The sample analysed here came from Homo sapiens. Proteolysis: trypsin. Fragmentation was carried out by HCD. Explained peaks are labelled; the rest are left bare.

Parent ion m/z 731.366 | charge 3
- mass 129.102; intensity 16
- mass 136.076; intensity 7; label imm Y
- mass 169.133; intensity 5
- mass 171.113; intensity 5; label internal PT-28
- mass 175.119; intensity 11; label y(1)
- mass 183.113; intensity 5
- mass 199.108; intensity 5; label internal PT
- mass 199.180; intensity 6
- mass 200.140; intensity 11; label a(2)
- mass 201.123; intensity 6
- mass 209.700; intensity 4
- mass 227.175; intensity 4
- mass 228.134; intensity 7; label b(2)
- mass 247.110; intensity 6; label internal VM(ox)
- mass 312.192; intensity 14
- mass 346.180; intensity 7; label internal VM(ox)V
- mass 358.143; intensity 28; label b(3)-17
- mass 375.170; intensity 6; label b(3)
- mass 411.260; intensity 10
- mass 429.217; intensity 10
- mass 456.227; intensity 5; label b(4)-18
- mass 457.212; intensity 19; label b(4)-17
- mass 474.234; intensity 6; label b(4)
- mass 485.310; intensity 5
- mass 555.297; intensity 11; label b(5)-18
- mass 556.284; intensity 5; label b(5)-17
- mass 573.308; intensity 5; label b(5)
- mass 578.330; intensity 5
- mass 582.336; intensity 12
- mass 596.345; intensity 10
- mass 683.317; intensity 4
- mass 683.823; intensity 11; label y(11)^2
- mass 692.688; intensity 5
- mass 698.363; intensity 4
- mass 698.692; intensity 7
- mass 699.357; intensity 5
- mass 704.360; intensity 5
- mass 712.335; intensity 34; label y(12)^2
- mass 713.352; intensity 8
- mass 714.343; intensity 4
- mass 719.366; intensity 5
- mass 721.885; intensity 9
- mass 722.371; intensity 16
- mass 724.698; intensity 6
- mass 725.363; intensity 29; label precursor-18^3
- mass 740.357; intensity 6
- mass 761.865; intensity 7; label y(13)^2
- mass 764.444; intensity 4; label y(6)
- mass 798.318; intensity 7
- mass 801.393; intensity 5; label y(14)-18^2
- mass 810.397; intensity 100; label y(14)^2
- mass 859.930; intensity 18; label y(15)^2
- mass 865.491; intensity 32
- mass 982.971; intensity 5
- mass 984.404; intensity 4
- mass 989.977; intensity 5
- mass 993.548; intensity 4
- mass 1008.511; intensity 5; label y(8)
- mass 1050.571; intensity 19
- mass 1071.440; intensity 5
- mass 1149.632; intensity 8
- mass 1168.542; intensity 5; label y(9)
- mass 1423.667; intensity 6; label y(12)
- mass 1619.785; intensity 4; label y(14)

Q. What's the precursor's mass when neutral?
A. Take the m/z, subtract 1.00728, multiply what remains by 3, and you get 2191.076 Da.

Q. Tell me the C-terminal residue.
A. That is arginine (R).

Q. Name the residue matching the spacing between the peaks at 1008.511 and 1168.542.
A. The two peaks differ by 160.031; this matches cysteine (C) with carbamidomethylation, residue mass 160.031.

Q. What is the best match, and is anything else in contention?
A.
1) QVM(ox)VVPVGPTC(cam)DEYAQKVR	near certain

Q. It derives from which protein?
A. Threonine--tRNA ligase 1, cytoplasmic (TARS1, P26639), residues 620 to 638.